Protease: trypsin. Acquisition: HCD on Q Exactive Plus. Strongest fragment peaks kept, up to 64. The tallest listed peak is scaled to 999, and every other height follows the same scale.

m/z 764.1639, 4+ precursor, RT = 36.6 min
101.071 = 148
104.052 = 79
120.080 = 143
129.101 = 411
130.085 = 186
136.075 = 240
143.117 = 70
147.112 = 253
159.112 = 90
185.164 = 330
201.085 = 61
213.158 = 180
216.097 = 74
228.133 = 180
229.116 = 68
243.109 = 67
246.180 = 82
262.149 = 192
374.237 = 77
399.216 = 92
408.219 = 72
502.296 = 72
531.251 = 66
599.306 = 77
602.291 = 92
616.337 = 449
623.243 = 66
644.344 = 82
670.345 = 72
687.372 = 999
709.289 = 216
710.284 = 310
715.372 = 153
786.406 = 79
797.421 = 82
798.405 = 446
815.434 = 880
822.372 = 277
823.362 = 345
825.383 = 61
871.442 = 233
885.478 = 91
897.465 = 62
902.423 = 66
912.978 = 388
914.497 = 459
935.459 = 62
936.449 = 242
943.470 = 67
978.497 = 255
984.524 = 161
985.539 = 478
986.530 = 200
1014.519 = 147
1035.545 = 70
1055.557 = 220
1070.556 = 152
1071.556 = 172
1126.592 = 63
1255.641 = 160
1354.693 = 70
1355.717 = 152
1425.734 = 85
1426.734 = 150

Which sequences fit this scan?
LKAEQSVDIAAEVAGKVDMIAVQANQQVK
Estimated confidence: almost certain

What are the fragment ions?
  687.372 y6
  815.434 y7
  985.539 y9
  914.497 y8
  616.337 y5
  798.405 y7-NH3
  129.101 y1-H2O
  912.978 b18²⁺
  978.497 b19²⁺
  147.112 y1
  871.442 b8
  1055.557 b10
  130.085 y1-NH3
  228.133 internal VQ
  984.524 b9
  1255.641 b12
  1070.556 b21²⁺
  1426.734 y13-NH3
  101.071 Q immonium
  1425.734 b14
  797.421 b16-NH3²⁺
  246.180 y2
  104.052 M immonium
  599.306 y5-NH3
  374.237 y3
  216.097 internal QS
  408.219 y7²⁺
  670.345 y6-NH3
  502.296 y4
  1035.545 y20²⁺
  1354.693 b13
  229.116 internal DI
  243.109 internal NQ
  1126.592 b11
  897.465 y8-NH3
  201.085 internal AE

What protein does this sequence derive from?
Uncharacterized protein (VC_0913, Q9KTI9), residues 54 to 82.

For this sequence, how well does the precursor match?
From the calculated m/z, 764.1629, an error of +1.2 ppm follows.